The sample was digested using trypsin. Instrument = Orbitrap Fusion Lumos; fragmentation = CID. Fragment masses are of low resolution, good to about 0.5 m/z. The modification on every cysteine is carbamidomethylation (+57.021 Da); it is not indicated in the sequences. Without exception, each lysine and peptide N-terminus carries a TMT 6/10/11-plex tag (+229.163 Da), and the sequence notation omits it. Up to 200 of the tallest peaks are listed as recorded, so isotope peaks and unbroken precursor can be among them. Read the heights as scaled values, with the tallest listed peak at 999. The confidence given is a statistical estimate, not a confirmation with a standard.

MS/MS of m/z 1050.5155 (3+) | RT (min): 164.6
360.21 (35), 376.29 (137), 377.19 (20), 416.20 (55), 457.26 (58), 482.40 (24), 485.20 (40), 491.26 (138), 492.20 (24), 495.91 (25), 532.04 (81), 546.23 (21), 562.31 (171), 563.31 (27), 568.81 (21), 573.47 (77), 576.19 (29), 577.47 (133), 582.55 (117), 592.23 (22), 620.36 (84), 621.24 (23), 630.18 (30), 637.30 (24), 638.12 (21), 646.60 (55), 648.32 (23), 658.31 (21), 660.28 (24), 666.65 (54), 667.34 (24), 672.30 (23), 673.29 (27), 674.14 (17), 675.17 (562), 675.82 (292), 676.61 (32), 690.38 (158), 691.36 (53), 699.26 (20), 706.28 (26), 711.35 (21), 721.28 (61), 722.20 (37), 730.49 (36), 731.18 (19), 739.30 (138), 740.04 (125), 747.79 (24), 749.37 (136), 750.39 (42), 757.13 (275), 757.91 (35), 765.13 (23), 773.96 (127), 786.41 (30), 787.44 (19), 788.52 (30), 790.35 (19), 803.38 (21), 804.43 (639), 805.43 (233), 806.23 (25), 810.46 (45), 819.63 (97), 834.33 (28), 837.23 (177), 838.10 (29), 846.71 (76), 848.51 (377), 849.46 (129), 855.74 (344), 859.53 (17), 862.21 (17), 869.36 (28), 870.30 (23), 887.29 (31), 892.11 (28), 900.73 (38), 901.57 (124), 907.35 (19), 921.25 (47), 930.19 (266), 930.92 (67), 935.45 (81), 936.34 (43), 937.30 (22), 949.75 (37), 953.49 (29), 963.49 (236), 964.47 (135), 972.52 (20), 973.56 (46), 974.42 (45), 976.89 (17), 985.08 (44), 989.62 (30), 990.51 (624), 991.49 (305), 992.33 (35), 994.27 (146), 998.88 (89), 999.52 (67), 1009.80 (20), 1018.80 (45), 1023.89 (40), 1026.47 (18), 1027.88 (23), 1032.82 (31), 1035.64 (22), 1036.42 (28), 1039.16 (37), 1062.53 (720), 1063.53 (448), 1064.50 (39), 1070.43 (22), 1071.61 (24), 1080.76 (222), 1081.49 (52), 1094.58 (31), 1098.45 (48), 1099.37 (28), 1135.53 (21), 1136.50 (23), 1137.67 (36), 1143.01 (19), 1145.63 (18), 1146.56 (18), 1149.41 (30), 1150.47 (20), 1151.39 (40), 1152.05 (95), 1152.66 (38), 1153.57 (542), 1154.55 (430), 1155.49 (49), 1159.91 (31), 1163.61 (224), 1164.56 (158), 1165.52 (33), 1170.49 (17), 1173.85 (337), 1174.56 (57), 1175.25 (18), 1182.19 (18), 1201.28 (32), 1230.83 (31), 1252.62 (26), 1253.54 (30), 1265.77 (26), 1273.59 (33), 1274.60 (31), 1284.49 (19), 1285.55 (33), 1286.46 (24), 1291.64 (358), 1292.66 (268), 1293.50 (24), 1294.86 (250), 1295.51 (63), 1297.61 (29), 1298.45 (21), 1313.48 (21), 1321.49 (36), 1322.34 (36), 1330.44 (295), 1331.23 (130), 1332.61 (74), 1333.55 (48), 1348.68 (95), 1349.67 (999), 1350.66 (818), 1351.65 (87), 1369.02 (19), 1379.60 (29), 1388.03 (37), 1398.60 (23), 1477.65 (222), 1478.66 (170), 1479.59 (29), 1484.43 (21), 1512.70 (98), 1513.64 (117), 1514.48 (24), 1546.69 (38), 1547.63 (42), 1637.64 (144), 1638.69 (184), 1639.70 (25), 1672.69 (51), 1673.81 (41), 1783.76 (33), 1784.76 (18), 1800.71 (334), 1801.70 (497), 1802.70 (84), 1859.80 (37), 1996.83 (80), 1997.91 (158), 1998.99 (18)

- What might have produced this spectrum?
  GGLYEVDVTQGECYPVYWNQADK (very strong)

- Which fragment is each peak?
  y1+ at 376.29, y2+ at 491.26, y3+ at 562.31, y4+ at 690.38, y5+ at 804.43, y6+ at 990.51, y7+ at 1153.57, y7++ at 577.47, y8+ at 1252.62, y9+ at 1349.67, y9++ at 675.82, y10+ at 1512.70, y10++ at 757.13, y11+ at 1672.69, y11++ at 837.23, y12+ at 1801.70, y12++ at 901.57, y13++ at 930.19, y14++ at 994.27, b3+ at 457.26, b4+ at 620.36, b5+ at 749.37, b6+ at 848.51, b7+ at 963.49, b8+ at 1062.53, b9+ at 1163.61, b9++ at 582.55, b10+ at 1291.64, b11+ at 1348.68, b11++ at 675.17, b12+ at 1477.65, b12++ at 739.30, b13+ at 1637.64, b13++ at 819.63, b14+ at 1800.71, b16++ at 998.88, b17++ at 1080.76, b18++ at 1173.85, b20++ at 1294.86, b21++ at 1330.44, y5-H2O+ at 786.41, y6-H2O+ at 972.52, y7-NH3+ at 1136.50, a7+ at 935.45, y1+ 13C at 377.19, y2+ 13C at 492.20, y3+ 13C at 563.31, b4+ 13C at 621.24, y4+ 13C at 691.36, b5+ 13C at 750.39, y5-H2O+ 13C at 787.44, y5+ 13C at 805.43, b6+ 13C at 849.46, b7+ 13C at 964.47, y6+ 13C at 991.49, b8+ 13C at 1063.53, y7+ 13C at 1154.55, b9+ 13C at 1164.56, b10+ 13C at 1292.66, y9+ 13C at 1350.66, b12+ 13C at 1478.66, y11+ 13C at 1673.81, y12+ 13C at 1802.70

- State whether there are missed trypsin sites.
  No missed cleavages.